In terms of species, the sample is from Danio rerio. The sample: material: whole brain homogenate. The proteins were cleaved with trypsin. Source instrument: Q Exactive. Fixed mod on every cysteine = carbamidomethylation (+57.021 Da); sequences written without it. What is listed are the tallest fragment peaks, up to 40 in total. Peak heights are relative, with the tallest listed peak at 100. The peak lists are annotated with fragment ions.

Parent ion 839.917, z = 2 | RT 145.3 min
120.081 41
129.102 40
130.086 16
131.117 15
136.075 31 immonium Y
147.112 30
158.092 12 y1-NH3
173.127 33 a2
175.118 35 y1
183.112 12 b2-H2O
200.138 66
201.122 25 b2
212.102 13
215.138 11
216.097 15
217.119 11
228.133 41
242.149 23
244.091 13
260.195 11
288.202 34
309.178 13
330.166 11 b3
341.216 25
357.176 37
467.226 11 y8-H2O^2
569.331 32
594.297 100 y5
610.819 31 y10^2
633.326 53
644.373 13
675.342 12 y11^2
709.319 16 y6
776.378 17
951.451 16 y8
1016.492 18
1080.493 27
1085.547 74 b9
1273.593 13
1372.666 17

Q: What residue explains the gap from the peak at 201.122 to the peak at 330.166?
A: The difference is 129.044, which corresponds to glutamate (E), residue mass 129.043.

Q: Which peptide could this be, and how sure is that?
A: SLEELRLEDYQAGR
Estimated confidence: 0.90
Other candidates: -

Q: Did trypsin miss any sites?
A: Count: 1. Location: after R6.

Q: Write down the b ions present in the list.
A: b2, b3 and b9.

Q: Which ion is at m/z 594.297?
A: mz=594.297; ion=y5; description=the last 5 residues (YQAGR), charge 1+

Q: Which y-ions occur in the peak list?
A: y1, y5, y6, y8, y10 and y11.